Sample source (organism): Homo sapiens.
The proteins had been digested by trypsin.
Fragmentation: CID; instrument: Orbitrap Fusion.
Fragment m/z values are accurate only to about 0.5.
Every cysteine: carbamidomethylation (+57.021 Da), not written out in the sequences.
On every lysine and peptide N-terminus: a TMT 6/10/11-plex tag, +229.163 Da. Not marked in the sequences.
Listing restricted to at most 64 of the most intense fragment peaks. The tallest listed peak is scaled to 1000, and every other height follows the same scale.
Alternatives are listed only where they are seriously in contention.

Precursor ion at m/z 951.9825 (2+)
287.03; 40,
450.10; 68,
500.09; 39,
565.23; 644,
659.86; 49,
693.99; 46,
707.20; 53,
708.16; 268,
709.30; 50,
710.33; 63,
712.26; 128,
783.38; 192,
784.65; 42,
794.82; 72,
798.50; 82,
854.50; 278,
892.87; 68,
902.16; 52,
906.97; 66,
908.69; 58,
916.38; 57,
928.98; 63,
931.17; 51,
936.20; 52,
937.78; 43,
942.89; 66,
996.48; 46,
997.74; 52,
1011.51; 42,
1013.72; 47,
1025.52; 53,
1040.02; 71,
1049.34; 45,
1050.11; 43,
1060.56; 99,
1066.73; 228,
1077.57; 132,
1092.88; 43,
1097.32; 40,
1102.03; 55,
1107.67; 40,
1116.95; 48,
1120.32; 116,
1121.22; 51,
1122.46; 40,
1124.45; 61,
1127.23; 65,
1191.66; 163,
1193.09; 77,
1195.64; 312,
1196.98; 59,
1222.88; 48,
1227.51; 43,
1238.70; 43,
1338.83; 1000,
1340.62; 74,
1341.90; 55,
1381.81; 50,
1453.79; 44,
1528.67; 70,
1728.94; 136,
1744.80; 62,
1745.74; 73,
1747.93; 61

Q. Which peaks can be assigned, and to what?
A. b2 = 450.10; b3 = 565.23; y5 = 708.16; y5 isotope = 709.30; b4 = 712.26; b5 = 783.38; b6 = 854.50; b8 = 1066.73; y9 = 1120.32; y9 isotope = 1121.22; y10 = 1191.66; b9 = 1195.64; y11 = 1338.83; b10 = 1381.81; y12 = 1453.79; b11 = 1528.67; b13 = 1728.94

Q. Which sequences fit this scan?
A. GYDFAAVLEWFAER, 0.99

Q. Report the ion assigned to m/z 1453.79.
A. m/z 1453.79 is y12: the last 12 residues (DFAAVLEWFAER), charge 1+.

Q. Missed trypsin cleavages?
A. Zero.

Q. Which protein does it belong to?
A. EH domain-containing protein 3 (EHD3, Q9NZN3), residues 168 to 181; number of other genes with the same peptide: 1.

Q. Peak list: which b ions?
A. b2, b3, b4, b5, b6, b8, b9, b10, b11 and b13.